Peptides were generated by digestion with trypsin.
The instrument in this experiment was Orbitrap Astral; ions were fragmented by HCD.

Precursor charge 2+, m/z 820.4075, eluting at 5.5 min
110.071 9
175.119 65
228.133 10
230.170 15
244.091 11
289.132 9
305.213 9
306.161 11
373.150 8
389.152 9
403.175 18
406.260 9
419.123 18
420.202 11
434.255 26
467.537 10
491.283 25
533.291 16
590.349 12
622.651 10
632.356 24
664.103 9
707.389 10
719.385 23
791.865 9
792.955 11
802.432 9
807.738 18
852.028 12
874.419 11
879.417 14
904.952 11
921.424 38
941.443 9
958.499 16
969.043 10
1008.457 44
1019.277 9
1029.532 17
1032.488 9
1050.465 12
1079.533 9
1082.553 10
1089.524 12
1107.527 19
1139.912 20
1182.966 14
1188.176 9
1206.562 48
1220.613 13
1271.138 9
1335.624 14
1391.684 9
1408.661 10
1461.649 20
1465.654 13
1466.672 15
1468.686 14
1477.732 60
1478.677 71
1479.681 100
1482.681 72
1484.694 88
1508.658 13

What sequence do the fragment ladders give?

The neutral mass calculated from the precursor m/z 820.4075 and charge 2+ is 1638.800 Da.

Start at 19.018 (water plus a proton) and follow the y series from the C-terminus:
y1 175.119: +156.101 = R
y2 306.161: +131.042 = M
y3 420.202: +114.041 = N
y4 533.291: +113.089 = L/I
y5 632.356: +99.065 = V
y7 921.424: +289.068 = possibly C(+57.02) + E (order not shown)
y8 1050.465: +129.041 = E
y(n) 1206.562: +156.097 = possibly R, or G + V (order not shown)
From: last y ion; to: whole peptide (MH+); difference: 433.25 = E with the terminal +304.21

Beginning at a proton (1.007), read the b ions from the N-terminus:
b1 434.255: +433.248 = E with the terminal +304.21
b2 491.283: +57.028 = G
b3 590.349: +99.066 = V
b4 719.385: +129.036 = E
b5 879.417: +160.032 = C(+57.02)
b6 1008.457: +129.040 = E
b7 1107.527: +99.070 = V
b8 1220.613: +113.086 = L/I
From the last b ion up to MH+ less water: 401.18 = residues left unassigned

Record: peptide [+304.2071]-EGVEC[+57.0215]EVINMR, matched; mass 1638.803 Da, calculated. The masses do not tell L from I, so that choice is not read from the ladders.

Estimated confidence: 99%
What each peak is:
y1: 175.119
y10: 1206.562
b6: 1008.457
y7: 921.424
b1: 434.255
b2: 491.283
y5: 632.356
b4: 719.385
b7: 1107.527
y3-NH3: 403.175
internal EC[+57.0215]E: 419.123
y4: 533.291
b5: 879.417
b8: 1220.613
b7-H2O: 1089.524
b3: 590.349
y8: 1050.465
y2: 306.161
y3: 420.202
a1: 406.260
y2-NH3: 289.132
whole tag: 305.213
internal VEC[+57.0215]: 389.152
a7: 1079.533